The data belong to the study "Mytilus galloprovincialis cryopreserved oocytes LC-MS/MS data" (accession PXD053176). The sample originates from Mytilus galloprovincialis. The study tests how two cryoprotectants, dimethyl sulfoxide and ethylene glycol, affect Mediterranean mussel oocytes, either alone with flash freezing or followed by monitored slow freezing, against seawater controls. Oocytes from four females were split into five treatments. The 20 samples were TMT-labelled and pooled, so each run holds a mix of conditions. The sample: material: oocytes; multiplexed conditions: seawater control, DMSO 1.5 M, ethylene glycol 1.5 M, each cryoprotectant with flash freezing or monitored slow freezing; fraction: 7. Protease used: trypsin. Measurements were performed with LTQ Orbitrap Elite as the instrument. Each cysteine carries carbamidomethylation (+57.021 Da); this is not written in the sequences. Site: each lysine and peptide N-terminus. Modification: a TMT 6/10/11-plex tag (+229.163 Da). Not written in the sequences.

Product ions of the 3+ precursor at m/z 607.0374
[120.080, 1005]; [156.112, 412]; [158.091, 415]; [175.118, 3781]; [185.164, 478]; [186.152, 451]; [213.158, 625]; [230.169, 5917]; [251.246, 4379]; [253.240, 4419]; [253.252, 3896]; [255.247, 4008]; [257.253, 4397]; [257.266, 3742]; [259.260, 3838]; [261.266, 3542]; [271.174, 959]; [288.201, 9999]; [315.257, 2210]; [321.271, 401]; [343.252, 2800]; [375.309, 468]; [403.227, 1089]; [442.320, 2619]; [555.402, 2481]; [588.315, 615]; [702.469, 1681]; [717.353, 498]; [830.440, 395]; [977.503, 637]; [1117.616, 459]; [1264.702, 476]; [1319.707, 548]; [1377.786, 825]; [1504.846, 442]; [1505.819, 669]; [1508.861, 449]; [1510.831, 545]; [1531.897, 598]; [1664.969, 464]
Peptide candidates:
1. IVLFIEKDDIR, probability 99%
Modifications: only the fixed ones; Calculated mass: 1818.1021 Da; Precursor mass error: -6.4 ppm; Intensity explained: 49%; Cleavages seen: 7 of 10; Order not fixed by the main ion series: I5-D8
Explained peaks:
| m/z | ion |
|---|---|
| 175.12 | y(1) |
| 288.20 | y(2) |
| 403.23 | y(3) |
| 1264.70 | y(8) |
| 1377.79 | y(9) |
| 343.25 | b(1) |
| 442.32 | b(2) |
| 555.40 | b(3) |
| 702.47 | b(4) |
| 1531.90 | b(9) |
| 158.09 | y(1)-NH3 |
| 271.17 | y(2)-NH3 |
| 315.26 | a(1) |
| 588.32 | int(KDD) |
| 717.35 | int(EKDD) |
| 120.08 | F immonium |
| 230.17 | whole tag |